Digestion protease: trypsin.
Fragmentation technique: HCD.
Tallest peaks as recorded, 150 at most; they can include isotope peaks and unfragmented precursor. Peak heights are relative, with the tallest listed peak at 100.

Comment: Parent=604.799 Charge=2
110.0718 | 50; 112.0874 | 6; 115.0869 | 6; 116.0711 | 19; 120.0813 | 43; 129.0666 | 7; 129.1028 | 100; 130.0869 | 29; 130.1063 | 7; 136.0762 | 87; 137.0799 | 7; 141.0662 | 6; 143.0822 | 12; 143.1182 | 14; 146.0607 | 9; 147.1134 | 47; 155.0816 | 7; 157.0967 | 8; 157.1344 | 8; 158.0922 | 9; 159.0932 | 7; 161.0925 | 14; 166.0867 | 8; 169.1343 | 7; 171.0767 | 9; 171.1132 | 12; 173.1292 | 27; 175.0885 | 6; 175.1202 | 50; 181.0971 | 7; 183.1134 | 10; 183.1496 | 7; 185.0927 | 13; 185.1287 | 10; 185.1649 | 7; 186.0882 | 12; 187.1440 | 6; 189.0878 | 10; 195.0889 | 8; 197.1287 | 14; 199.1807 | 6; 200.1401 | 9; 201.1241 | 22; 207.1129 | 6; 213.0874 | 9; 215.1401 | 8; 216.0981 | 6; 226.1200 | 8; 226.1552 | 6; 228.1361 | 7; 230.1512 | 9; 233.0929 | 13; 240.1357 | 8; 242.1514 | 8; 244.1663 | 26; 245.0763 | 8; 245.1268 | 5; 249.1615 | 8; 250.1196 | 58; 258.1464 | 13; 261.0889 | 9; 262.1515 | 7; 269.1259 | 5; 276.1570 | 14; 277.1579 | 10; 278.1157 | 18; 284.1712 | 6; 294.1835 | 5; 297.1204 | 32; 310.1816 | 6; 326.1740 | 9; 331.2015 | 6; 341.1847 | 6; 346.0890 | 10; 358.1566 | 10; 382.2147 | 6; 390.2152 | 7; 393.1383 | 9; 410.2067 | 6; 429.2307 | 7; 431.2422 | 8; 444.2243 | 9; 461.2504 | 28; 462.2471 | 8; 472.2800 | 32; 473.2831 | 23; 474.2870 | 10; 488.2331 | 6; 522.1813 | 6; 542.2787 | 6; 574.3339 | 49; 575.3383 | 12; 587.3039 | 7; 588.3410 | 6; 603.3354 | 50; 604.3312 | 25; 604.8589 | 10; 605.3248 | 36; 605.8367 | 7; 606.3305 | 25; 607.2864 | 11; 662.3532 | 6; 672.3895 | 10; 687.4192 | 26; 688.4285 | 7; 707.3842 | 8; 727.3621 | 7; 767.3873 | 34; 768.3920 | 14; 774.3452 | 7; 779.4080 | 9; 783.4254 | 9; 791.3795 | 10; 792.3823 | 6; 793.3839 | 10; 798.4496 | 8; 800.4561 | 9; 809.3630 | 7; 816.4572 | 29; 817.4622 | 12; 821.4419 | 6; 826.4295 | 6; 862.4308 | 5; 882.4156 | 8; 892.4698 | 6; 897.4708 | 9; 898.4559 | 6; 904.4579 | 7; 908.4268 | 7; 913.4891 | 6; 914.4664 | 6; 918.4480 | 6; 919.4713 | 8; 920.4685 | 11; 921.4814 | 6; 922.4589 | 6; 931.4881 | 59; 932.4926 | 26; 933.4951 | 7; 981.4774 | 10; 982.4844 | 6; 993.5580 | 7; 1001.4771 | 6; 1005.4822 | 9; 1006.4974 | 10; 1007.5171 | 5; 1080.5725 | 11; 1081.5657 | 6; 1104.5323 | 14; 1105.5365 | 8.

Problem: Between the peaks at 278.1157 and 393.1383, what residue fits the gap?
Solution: Subtraction gives 115.0226, which matches the residue mass of aspartate (D) (115.0269).

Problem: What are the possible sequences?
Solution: NYDEILAQSR, probability 99%

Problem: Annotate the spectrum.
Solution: 175.1202 = y1, 262.1515 = y2, 390.2152 = y3, 461.2504 = y4, 574.3339 = y5, 687.4192 = y6, 816.4572 = y7, 931.4881 = y8, 278.1157 = b2, 393.1383 = b3, 522.1813 = b4, 158.0922 = y1-NH3, 245.1268 = y2-NH3, 444.2243 = y4-NH3, 798.4496 = y7-H2O, 913.4891 = y8-H2O, 914.4664 = y8-NH3, 261.0889 = b2-NH3, 250.1196 = a2, 112.0874 = imm(R-NH3), 136.0762 = imm(Y), 137.0799 = imm(Y) 13C, 575.3383 = y5 13C, 688.4285 = y6 13C, 817.4622 = y7 13C, 932.4926 = y8 13C, 933.4951 = y8 13C2

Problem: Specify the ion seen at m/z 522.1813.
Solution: That peak, m/z 522.1813, is b4: the first 4 residues (NYDE), charge 1+.

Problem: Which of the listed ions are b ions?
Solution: b2, b3 and b4.

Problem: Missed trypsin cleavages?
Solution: Missed sites: 0.

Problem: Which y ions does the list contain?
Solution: y1, y2, y3, y4, y5, y6, y7 and y8.